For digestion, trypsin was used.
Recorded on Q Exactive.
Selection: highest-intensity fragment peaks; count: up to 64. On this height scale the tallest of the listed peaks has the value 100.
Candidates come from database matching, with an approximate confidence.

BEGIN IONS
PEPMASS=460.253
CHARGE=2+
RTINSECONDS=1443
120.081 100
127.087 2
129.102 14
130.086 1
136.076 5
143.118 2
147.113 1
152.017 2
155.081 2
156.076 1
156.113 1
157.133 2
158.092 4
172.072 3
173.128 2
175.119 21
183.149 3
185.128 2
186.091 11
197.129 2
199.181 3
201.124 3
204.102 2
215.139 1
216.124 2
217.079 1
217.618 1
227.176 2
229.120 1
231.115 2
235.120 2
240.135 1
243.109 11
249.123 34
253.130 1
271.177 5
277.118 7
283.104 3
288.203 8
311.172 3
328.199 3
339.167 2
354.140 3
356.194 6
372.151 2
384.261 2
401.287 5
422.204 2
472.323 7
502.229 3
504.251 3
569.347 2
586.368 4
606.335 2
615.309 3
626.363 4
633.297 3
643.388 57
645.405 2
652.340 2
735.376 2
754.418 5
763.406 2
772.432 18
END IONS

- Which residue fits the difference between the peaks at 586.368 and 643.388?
  Subtraction gives 57.020, which matches the residue mass of glycine (G) (57.021).

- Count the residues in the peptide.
  It contains 8 residues.

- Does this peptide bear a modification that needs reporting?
  No, none.

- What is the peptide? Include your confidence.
  1. FEGNALIR: 99%

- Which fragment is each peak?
  120.081 imm. F, 157.133 internal-AL-CO, 158.092 y1-NH3, 172.072 internal-GN, 175.119 y1, 185.128 internal-AL, 199.181 internal-LI-CO, 227.176 internal-LI, 243.109 internal-GNA, 249.123 a2, 271.177 y2-NH3, 277.118 b2, 288.203 y2, 356.194 internal-GNAL, 372.151 internal-EGNA, 384.261 y3-NH3, 401.287 y3, 472.323 y4, 586.368 y5, 626.363 y6-NH3, 643.388 y6, 754.418 y7-H2O, 772.432 y7